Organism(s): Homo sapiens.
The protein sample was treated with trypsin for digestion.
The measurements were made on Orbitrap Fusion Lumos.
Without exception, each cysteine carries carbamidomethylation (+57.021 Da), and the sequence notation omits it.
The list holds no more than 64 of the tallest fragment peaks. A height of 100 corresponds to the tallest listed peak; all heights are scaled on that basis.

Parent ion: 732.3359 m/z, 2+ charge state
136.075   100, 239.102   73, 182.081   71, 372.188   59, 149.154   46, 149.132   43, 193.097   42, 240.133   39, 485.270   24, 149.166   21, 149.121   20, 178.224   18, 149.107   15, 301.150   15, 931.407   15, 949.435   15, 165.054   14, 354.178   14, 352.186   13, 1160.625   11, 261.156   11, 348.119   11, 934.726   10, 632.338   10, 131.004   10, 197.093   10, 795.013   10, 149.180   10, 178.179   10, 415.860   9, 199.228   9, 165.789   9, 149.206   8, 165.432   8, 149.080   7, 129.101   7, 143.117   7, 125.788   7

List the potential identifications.
TAQAIFDDSYLGY - 99%

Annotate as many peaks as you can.
136.08 (Y immonium); 182.08 (y1); 239.10 (y2); 301.15 (b3); 352.19 (y3); 354.18 (b4-H2O); 372.19 (b4); 485.27 (b5); 632.34 (b6); 931.41 (b9-H2O)

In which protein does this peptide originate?
Integrin alpha-V (ITGAV, P06756), residues 242 to 254.